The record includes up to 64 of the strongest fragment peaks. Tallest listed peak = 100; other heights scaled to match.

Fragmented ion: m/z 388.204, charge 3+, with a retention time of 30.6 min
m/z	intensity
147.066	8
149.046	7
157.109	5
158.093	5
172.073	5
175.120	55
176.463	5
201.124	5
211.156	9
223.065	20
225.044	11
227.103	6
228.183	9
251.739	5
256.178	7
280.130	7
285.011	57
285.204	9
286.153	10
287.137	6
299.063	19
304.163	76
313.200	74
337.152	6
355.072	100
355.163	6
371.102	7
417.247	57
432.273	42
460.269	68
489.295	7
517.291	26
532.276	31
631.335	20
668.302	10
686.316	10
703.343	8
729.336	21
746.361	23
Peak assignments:
175.120	y1
304.163	y2
417.247	y3
532.276	y4
703.343	y6
256.178	b2
313.200	b3
460.269	b4
517.291	b5
631.335	b6
746.361	b7
157.109	y1-H2O
158.093	y1-NH3
286.153	y2-H2O
287.137	y2-NH3
686.316	y6-NH3
729.336	b7-NH3
228.183	a2
285.204	a3
432.273	a4
489.295	a5
172.073	int. GN
Peptide: RVGFGNDLER (confidence 99%)
Mods: none | Explained intensity: 67% | Bond coverage: 8 of 9 | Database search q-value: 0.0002 | Protein: Myomesin-3 (Myom3, A2ABU4) | Residues: 101-110 | Protein's organism: Mus musculus | Precursor neutral mass: 1161.590 Da

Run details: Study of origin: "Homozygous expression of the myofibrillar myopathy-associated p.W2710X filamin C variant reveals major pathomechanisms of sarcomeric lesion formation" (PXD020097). The biological material was derived from Mus musculus. Recorded for this sample: material: soleus muscle fiber sarcoplasm, laser-microdissected; extract: tryptic digest. enzyme=trypsin. The peptides were measured on Q Exactive.